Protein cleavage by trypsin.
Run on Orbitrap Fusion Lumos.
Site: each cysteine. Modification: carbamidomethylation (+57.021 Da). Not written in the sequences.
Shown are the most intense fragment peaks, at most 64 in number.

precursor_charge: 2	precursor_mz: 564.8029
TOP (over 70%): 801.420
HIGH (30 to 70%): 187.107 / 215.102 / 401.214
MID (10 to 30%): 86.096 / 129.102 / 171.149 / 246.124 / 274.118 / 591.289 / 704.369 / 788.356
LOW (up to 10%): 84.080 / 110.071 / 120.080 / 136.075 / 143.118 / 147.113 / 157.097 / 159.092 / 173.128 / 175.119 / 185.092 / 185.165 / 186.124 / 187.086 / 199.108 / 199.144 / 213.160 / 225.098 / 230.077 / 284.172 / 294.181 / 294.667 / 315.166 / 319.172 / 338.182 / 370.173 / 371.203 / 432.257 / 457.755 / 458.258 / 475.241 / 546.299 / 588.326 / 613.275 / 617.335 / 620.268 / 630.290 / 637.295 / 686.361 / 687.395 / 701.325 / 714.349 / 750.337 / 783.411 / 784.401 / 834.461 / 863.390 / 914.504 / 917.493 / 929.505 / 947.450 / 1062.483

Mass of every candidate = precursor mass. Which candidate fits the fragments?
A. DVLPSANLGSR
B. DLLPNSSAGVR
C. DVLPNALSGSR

Answer: A (DVLPSANLGSR).

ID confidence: high
Marked peaks: 175.119: y1, 319.172: y3, 432.257: y4, 546.299: y5, 617.335: y6, 704.369: y7, 801.420: y8, 401.214: y8 2+, 914.504: y9, 457.755: y9 2+, 215.102: b2, 686.361: y7-H2O, 783.411: y8-H2O, 784.401: y8-NH3, 187.107: a2, 157.097: PS-CO internal, 185.092: PS internal, 185.165: VL-CO internal, 213.160: VL internal, 370.173: PSAN internal, 86.096: Imm-L/I, 458.258: y9 2+ isotope